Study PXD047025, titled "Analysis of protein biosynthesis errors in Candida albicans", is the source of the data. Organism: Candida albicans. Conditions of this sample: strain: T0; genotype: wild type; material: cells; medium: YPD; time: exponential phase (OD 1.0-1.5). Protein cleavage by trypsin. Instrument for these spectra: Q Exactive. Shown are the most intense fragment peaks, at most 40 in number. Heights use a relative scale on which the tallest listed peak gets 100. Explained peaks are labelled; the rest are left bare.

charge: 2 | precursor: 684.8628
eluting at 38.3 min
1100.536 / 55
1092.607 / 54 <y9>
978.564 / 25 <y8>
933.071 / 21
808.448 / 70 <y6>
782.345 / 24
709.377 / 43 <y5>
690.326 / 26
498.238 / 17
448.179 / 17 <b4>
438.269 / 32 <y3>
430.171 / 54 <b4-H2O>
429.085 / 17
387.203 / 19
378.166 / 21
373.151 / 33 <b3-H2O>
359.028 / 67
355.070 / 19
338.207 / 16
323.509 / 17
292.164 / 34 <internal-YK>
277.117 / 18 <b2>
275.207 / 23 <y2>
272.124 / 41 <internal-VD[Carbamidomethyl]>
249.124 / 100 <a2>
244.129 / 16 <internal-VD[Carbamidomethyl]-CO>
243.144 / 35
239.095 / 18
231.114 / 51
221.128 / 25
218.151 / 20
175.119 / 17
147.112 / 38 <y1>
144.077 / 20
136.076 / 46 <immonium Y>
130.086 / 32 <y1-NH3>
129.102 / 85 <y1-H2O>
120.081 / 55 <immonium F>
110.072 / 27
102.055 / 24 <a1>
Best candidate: EFNGLVD[Carbamidomethyl]VYKK
Match probability: 75%